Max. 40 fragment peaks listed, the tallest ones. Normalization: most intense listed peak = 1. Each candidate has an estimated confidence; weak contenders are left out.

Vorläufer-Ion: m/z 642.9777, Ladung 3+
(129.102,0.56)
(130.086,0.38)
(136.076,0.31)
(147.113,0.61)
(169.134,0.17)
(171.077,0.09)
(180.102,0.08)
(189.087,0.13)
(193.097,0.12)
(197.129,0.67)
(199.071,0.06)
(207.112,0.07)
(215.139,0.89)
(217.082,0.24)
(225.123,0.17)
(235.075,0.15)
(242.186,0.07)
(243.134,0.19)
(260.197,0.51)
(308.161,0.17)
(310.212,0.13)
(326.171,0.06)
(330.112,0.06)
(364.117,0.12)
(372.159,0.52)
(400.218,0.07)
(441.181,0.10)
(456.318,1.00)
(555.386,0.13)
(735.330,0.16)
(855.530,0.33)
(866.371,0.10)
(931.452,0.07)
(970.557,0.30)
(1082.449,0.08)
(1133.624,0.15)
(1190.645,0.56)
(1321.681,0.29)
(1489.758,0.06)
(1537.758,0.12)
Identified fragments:
| m/z | ion |
|---|---|
| 129.102 | y1-H2O |
| 130.086 | y1-NH3 |
| 136.076 | imm(Y) |
| 147.113 | y1 |
| 169.134 | int(VP-CO) |
| 189.087 | int(SE-CO) |
| 197.129 | int(VP) |
| 199.071 | int(SE-H2O) |
| 215.139 | a2 |
| 217.082 | int(SE) |
| 225.123 | b2-H2O |
| 235.075 | int(M[+15.9949]S) |
| 242.186 | y2-H2O |
| 243.134 | b2 |
| 260.197 | y2 |
| 310.212 | int(PVI) |
| 326.171 | b3-CH4SO |
| 364.117 | int(M[+15.9949]SE) |
| 372.159 | b3-H2O |
| 400.218 | int(GDKV) |
| 456.318 | y4 |
| 555.386 | y5 |
| 855.530 | y8 |
| 970.557 | y9 |
| 1133.624 | y10 |
| 1190.645 | y11 |
| 1321.681 | y12 |
| 1537.758 | y14 |
Match: ELM[+15.9949]SEMGYDGDKVPVIK
Chance of being right: 0.99
Mods: oxidation on M3
Chemical formula: C83H135N19O29S2
Intensity explained: 88%
Bonds covered: 11 of 16
Protein: Elongation factor Tu (LOC118266754, A0A2H1X2I4)
Position in protein: 202-218
Taxon: Spodoptera frugiperda

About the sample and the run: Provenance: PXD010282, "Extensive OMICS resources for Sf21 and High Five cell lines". The study covers Spodoptera frugiperda and Trichoplusia ni. Sample conditions: strain: Sf21; material: cells; extract: tryptic peptides, high pH reversed-phase prefractionated; method: MaxQuant Andromeda peak list, HCD FTMS. Protein cleavage by trypsin. Fragments with a clear isotope pattern were recalculated as singly charged ions.